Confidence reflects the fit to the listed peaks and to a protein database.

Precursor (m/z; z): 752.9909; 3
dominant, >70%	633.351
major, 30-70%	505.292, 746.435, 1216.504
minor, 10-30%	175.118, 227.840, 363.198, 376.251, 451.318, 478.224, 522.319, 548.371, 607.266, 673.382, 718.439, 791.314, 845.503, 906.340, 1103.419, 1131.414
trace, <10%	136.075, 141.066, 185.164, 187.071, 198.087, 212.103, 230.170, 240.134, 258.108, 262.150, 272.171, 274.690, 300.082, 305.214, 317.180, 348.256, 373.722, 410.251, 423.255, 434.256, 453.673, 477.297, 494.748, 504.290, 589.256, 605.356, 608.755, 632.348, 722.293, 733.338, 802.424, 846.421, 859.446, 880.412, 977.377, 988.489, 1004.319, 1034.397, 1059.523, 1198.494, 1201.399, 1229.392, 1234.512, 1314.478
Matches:
#1 (tmtpro)-AEQLVLS(ph)GADS(ph)DEDTSR [0.99]
Modifications: a TMTpro tag on the N-terminus, phosphorylation on S7 and phosphorylation on S11; Chemical formula: C79[13C]7H144N22[15N]2O42P2; Monoisotopic mass: 2255.9521 Da; Mass error: -0.5 ppm; Share of listed intensity explained: 63%; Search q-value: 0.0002; Protein match: Isoform 2 of Protein cordon-bleu (COBL, O75128-2); Protein positions: 262-278; Species: Homo sapiens
Ion assignments: 175.12 is y1 | 187.07 is internal AD | 258.11 is internal EQ | 262.15 is y2 | 305.21 is intact tag | 348.26 is a1 | 363.20 is y3 | 376.25 is b1 | 453.67 is y8-H3PO4++ | 477.30 is a2 | 478.22 is y4 | 505.29 is b2 | 589.26 is y5-H2O | 605.36 is a3 | 607.27 is y5 | 633.35 is b3 | 718.44 is a4 | 722.29 is y6 | 746.44 is b4 | 791.31 is y7-H3PO4 | 845.50 is b5 | 906.34 is y8-H3PO4 | 977.38 is y9-H3PO4 | 1004.32 is y8 | 1034.40 is y10-H3PO4 | 1201.40 is y11-H3PO4 | 1314.48 is y12-H3PO4

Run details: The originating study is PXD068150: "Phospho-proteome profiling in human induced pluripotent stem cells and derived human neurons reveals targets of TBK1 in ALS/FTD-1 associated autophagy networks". The sample material stems from Homo sapiens. Experimental condition: method: TMTpro 18-plex, Orbitrap HCD MS2. Digest: trypsin. Fragmentation technique: HCD.